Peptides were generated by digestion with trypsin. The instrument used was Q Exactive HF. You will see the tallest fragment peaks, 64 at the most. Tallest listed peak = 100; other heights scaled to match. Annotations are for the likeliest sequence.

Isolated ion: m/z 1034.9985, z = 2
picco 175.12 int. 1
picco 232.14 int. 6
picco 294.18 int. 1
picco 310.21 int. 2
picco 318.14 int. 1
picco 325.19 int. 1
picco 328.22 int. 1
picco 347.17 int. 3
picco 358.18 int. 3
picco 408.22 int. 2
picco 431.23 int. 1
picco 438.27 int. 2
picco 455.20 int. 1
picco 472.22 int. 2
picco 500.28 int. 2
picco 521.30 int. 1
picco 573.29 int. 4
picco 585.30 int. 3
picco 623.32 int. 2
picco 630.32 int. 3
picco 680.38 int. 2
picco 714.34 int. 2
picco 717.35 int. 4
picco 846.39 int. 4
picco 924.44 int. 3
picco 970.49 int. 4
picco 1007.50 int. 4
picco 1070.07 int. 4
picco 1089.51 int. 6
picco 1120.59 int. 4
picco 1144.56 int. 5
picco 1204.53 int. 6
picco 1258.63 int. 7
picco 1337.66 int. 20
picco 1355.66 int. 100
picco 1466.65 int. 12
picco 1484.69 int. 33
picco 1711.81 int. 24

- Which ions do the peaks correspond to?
  175.12: y1 +R
232.14: y2 +G
347.17: y3 +N(+0.98)
623.32: y5 +YL
970.49: y8 +LFS
1144.56: y10 +SS
1355.66: y12 +PN
1484.69: y13 +E
1711.81: y15 +NI
358.18: b3 +M(+15.99)PI
472.22: b4 +N
585.30: b5 +I
714.34: b6 +E
1337.66: y12-H2O
294.18: b3-CH4SO
408.22: b4-CH4SO
325.19: internal PIN
438.27: internal PINI

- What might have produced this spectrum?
  M(+15.99)PINIEPNSSLFSYLN(+0.98)GR - probable

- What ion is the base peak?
  Peak at m/z 1355.66, assigned y12: the last 12 residues (PNSSLFSYLNGR), charge 1+.

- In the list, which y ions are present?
  y1, y2, y3, y5, y8, y10, y12, y13 and y15.

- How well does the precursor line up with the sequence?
  With a calculated m/z of 1035.0040, the error comes to -5.4 ppm.

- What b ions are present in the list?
  b3, b4, b5 and b6.